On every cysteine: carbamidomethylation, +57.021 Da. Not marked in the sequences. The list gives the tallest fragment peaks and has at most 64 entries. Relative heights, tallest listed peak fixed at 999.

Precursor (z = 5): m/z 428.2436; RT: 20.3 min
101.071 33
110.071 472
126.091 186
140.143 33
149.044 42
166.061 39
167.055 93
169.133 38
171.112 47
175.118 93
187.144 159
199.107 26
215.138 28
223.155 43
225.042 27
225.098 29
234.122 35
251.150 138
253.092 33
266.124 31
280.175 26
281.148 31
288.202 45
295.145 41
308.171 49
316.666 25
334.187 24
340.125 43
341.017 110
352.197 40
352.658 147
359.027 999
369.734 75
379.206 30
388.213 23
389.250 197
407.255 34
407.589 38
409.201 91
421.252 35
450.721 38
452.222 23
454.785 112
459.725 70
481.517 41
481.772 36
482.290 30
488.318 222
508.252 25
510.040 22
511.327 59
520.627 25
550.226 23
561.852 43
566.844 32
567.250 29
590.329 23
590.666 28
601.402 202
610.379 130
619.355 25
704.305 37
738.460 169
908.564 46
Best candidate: TLHQVSHDPTLK[Acetyl]HLVTLR - very high
Chemical formula: C95H157N29O27
Theoretical neutral mass: 2136.1804 Da
Precursor mass error: +0.6 ppm
Matched intensity: 60%
Bonds covered: 12 of 17
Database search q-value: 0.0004
Protein's organism: Streptomyces coelicolor
Observed mass: 2136.182 Da
Order not shown by the fragments: T1-L2, Q4-D8
Fragment annotation: 175.118 = y1, 288.202 = y2, 389.250 = y3, 488.318 = y4, 601.402 = y5, 738.460 = y6, 369.734 = y6^2, 908.564 = y7, 454.785 = y7^2, 511.327 = y8^2, 561.852 = y9^2, 610.379 = y10^2, 407.255 = y10^3, 215.138 = b2, 352.197 = b3, 459.725 = b8^2, 508.252 = b9^2, 334.187 = b3-H2O, 450.721 = b8-H2O^2, 187.144 = a2, 171.112 = internal PT-CO, 199.107 = internal PT, 223.155 = internal LH-CO, 225.098 = internal SH, 251.150 = internal LH, 253.092 = internal HD, 266.124 = internal HQ, 280.175 = internal K[Acetyl]H-CO, 308.171 = internal K[Acetyl]H, 340.125 = internal SHD, 379.206 = internal LHQ, 421.252 = internal LK[Acetyl]H, 452.222 = internal HQVS, 619.355 = internal PTLK[Acetyl]H, 101.071 = Q immonium, 110.071 = H immonium, 126.091 = K(ac)-NH3 immonium, 407.589 = y10^3 isotope

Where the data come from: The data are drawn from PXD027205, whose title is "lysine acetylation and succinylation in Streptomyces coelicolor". In terms of species, the sample is from Streptomyces coelicolor. The sample: strain: M145; material: mycelium cells; medium: TSB with 50 mM glucose; time: log phase, 2 days. The peptides result from digestion with trypsin. Instrument: Q Exactive HF-X, HCD.